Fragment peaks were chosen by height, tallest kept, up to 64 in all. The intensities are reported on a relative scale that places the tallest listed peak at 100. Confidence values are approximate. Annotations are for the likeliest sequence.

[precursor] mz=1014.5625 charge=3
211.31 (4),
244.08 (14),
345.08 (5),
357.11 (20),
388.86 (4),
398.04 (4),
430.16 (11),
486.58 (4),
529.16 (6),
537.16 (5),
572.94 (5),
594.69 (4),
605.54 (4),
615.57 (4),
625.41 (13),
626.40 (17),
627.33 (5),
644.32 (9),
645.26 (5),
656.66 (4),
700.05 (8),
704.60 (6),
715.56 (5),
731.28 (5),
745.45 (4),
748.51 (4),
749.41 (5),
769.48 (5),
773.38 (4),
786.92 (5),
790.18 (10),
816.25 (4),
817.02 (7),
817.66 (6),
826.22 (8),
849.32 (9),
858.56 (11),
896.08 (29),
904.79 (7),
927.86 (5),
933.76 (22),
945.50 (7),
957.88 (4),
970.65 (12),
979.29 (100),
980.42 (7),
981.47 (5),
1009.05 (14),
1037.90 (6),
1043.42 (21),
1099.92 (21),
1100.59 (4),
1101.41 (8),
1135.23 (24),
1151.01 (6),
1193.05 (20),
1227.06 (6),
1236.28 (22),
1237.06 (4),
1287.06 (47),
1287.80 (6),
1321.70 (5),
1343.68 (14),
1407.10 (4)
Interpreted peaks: 430.16 y4; 817.02 y17++; 979.29 y20++ +PQV; 1043.42 y21++ +K; 1099.92 y22++ +L; 1135.23 y23++ +A; 1193.05 y24++ +D; 1236.28 y25++ +S; 1287.06 y26++ +T; 1343.68 y27++ +L; 896.08 y27+++; 933.76 y28+++ +L; 244.08 b2 +NE; 357.11 b3 +L; 826.22 b8-H2O
First choice: NELLTSDALKPQVSGGPARPPLVLASASPR (fairly confident)
Mass error: -0.4 ppm; Share of listed intensity explained: 55%; Protein: dTTP/UTP pyrophosphatase (BK022_13555, A0A1S1P5B2); Position in protein: 2-31; Species: Methylorubrum extorquens; Stretches of unproven order: N1-E2, P11-V13, S14-S26, A27-R30

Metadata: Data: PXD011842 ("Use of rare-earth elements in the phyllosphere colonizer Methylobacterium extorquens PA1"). Taxon: Methylorubrum extorquens PA1. The sample: strain: PA1; material: bacterial cells. Proteins were proteolysed with trypsin. Data were collected with HCD fragmentation on Orbitrap Fusion. Fragment tolerance: 0.5 m/z.